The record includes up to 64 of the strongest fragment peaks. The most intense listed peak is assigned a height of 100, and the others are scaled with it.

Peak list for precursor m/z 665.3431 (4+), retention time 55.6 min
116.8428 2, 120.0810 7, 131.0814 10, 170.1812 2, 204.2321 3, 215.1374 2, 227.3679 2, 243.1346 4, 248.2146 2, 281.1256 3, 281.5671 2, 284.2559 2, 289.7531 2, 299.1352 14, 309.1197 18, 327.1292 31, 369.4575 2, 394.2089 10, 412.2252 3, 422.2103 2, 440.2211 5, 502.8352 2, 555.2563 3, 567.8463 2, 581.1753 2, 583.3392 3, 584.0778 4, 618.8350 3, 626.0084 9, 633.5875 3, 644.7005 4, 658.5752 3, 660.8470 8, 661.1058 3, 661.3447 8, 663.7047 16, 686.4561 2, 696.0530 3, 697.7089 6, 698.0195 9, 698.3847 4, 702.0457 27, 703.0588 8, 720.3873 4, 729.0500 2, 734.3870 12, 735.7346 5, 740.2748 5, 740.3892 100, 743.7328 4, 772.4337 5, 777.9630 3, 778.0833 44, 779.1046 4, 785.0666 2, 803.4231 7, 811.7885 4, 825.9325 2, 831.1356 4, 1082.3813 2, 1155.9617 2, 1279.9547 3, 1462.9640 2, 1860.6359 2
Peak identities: y14^3 626.01 | y15^3 +L 663.70 | y16^3 +D 702.05 | y17^3 +D 740.39 | y18^3 +L 778.08 | b4 327.13 | b4-H2O 309.12 | a4 299.14 | precursor-H2O^4 660.85 | internal-TL 215.14 | internal-LE 243.13
ID: [Gln->pyro-Glu]-QGGTLDDLEEQARELYRRLREK (prob. 60%)

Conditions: Origin (species): Homo sapiens. The digesting enzyme was trypsin. Peptides were fragmented with HCD.